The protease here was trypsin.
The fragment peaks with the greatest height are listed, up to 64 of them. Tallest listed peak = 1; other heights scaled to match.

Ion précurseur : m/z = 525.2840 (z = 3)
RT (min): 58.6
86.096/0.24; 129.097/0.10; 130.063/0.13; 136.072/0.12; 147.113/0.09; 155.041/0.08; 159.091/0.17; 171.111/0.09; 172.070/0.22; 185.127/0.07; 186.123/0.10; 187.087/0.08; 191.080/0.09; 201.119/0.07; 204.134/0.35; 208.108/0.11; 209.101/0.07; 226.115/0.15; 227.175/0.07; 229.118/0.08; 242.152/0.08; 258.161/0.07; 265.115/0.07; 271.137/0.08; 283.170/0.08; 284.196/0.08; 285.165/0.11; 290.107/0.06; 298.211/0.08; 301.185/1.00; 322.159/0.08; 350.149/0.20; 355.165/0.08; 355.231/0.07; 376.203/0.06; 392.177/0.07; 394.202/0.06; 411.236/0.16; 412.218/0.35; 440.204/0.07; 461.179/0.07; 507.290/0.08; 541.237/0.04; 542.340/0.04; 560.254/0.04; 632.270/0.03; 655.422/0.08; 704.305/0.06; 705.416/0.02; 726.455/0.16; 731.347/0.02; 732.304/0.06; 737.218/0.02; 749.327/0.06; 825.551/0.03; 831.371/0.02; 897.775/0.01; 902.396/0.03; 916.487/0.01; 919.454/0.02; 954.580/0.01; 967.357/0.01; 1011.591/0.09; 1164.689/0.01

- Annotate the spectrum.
  147.113 y1; 204.134 y2; 301.185 y3; 542.340 y5; 655.422 y6; 726.455 y7; 825.551 y8; 1011.591 y9; 172.070 b2; 271.137 b3; 749.327 b6; 919.454 b8; 186.123 y2-18; 411.236 y4-18; 412.218 y4-17; 155.041 b2-17; 732.304 b6-17; 831.371 b7-17; 902.396 b8-17; 171.111 int(VA); 185.127 int(AL); 226.115 int(QP); 227.175 int(LI); 229.118 int(VE); 242.152 int(IQ); 284.196 int(VAL); 298.211 int(ALI); 322.159 int(YW-28); 350.149 int(YW); 355.231 int(LIQ); 392.177 int(VEY); 86.096 immonium L/I; 159.091 immonium W

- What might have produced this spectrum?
  1. GNVEYWVALIQPGK, secure